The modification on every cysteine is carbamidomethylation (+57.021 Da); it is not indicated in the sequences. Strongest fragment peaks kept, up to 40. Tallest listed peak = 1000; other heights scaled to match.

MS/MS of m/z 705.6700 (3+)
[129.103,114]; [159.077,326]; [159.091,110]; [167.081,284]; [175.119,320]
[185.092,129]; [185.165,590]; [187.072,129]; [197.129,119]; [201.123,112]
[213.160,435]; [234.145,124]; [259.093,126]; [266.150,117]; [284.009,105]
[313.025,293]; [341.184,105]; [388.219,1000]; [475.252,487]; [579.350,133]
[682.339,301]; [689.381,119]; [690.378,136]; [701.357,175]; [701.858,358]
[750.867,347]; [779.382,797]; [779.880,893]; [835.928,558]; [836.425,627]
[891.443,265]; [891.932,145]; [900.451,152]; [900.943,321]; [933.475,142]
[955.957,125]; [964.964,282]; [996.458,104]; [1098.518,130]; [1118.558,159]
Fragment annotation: 175.12 is y1 +R, 682.34 is y10(2+), 750.87 is y11(2+) +H, 779.38 is y12(2+) +G, 835.93 is y13(2+) +L, 900.45 is y14(2+) +E, 964.96 is y15(2+) +E, 187.07 is b2 +N[+0.9840]A, 891.44 is y14-18(2+), 891.93 is y14-17(2+), 955.96 is y15-18(2+), 159.08 is a2, 159.09 is imm(W), 779.88 is y12(2+) isotope, 836.43 is y13(2+) isotope
Leading candidate: N[+0.9840]AEELGHEAFWEQELRR [fairly high, 90%]
Monoisotopic mass: 2113.9817 Da
Precursor error: +3.0 ppm
Matched intensity: 48%

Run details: Sample origin: Homo sapiens. Cleavage enzyme: trypsin. Spectra were acquired by HCD fragmentation.